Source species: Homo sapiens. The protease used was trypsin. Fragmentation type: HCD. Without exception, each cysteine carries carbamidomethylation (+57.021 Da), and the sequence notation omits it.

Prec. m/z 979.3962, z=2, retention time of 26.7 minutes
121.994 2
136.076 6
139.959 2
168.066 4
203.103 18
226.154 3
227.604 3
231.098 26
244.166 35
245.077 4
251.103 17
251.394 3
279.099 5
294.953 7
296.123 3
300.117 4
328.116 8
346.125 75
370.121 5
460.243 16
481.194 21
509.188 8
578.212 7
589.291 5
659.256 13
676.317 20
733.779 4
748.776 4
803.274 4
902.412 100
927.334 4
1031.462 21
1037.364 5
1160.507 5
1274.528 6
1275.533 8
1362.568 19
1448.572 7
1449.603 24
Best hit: TEDYSSDEQ[Deamidated]PESESEPK
Probability: 99%
Alternative assignments: -
Calculated monoisotopic mass: 1956.7596 Da
Share of listed intensity explained: 88%
Backbone bonds with an ion: 12 of 16
From protein: Disintegrin and metalloproteinase domain-containing protein 2 (ADAM2, Q99965)
Location: 718-734
Taxon: Homo sapiens
Interpreted peaks: 136.076 = immonium Y, 203.103 = a2, 231.098 = b2, 244.166 = y2, 245.077 = internal ED, 251.103 = internal YS, 279.099 = internal DY, 328.116 = b3-H2O, 346.125 = b3, 460.243 = y4, 481.194 = a4, 509.188 = b4, 578.212 = b5-H2O, 589.291 = y5, 659.256 = internal PESESE, 676.317 = y6, 902.412 = y8, 927.334 = b8, 1031.462 = y9, 1160.507 = y10, 1275.533 = y11, 1362.568 = y12, 1449.603 = y13